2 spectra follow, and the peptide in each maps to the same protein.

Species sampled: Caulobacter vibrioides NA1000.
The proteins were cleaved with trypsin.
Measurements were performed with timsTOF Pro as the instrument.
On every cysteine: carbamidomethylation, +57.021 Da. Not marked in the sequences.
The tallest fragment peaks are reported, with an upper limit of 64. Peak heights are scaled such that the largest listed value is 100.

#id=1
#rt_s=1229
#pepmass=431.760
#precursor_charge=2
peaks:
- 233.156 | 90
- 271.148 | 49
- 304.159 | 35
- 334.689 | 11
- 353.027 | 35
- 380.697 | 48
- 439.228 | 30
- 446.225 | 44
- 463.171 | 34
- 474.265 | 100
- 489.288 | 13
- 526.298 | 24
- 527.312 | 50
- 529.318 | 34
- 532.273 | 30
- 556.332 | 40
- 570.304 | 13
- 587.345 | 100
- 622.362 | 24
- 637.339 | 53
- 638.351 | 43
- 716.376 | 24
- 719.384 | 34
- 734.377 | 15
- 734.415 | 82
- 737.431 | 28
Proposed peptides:
- KFIGIER	95%
Fragment assignments: 304.159: y2 | 474.265: y4 | 587.345: y5 | 734.415: y6

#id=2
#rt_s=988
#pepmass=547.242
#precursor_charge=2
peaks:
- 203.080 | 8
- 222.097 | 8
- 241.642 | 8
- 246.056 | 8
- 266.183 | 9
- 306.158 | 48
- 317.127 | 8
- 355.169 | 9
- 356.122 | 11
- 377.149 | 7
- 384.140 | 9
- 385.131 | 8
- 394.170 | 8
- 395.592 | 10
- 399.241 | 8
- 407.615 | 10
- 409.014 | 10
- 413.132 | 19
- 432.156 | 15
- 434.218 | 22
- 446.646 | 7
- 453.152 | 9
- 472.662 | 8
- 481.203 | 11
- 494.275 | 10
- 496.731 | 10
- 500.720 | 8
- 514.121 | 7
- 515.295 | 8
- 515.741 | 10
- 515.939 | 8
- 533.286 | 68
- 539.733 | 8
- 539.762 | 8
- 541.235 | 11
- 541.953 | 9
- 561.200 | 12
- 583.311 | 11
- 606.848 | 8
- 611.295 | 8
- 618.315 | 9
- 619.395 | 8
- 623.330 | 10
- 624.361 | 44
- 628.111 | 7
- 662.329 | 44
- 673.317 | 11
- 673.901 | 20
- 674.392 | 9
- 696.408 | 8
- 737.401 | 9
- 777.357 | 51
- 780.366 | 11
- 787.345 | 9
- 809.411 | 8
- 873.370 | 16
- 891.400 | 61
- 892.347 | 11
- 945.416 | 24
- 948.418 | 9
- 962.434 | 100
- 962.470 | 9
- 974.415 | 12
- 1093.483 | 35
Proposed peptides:
- MANDEVQMR	99%
Fragment assignments: 306.158: y2 | 434.218: y3 | 533.286: y4 | 662.329: y5 | 777.357: y6 | 891.400: y7 | 962.434: y8 | 317.127: b3 | 432.156: b4 | 561.200: b5 | 945.416: y8-NH3 | 1093.483: precursor

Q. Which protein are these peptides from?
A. DNA methyltransferase CcrM (ccrMIM, B8GZ33).

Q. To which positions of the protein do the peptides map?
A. MANDEVQMR (158-166), KFIGIER (232-238).

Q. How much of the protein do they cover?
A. 4% coverage, from 16 of 358 residues.